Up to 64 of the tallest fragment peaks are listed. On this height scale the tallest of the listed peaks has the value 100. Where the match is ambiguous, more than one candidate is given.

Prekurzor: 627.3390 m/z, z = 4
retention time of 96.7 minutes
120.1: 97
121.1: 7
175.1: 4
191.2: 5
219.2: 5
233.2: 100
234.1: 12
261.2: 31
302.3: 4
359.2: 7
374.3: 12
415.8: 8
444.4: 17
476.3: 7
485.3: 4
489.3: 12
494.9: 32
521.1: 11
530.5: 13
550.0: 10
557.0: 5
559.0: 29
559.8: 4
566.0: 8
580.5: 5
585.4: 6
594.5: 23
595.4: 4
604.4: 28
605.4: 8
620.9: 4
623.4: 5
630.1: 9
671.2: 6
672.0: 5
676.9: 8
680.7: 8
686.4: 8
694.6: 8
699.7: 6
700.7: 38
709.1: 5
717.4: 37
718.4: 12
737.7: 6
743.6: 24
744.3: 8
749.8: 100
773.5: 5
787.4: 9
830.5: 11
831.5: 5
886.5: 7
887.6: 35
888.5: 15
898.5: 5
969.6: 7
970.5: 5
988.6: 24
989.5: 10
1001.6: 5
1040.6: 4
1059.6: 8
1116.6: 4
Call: FLFATRPLSLDDAATGLLDDKAR
Estimated confidence: 99%
Lower-ranked matches: nothing close
Modified residues: none | Matched intensity: 77% | Backbone bonds with an ion: 19 of 22 | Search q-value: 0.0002 | Precursor neutral mass: 2505.327 Da | Residues the ladder does not order: R6-P7, L10-D11, K21-A22
Labelled peaks: y1 +R 175.1, y3 +KA 374.3, y4 +D 489.3, y5 +D 604.4, y6 +L 717.4, y6 2+ 359.2, y7 +L 830.5, y8 +G 887.6, y8 2+ 444.4, y9 +T 988.6, y9 2+ 494.9, y10 +A 1059.6, y10 2+ 530.5, y11 2+ +A 566.0, y12 2+ +D 623.4, y14 2+ +LD 737.7, y15 3+ +S 521.1, y16 3+ +L 559.0, y19 3+ +TRP 676.9, y20 3+ +A 700.7, y21 3+ +F 749.8, y22 3+ +L 787.4, b2 +FL 261.2, b5 +FAT 580.5, a2 233.2, y7 2+ or y12 3+ 415.8, y13 2+ or b12-NH3 2+ 680.7, imm F 120.1, y5 iso1 605.4, y6 iso1 718.4, y7 iso1 831.5, y8 iso1 888.5, y9 iso1 989.5

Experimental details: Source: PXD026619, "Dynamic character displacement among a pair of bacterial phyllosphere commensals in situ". Organisms in this study: Rhizobium sp. Leaf68 and Sphingomonas sp. Leaf257. The peptides result from digestion with trypsin. Spectra from Orbitrap Fusion, fragmentation method HCD. Fragments were measured at unit resolution, so match them within 0.5 m/z.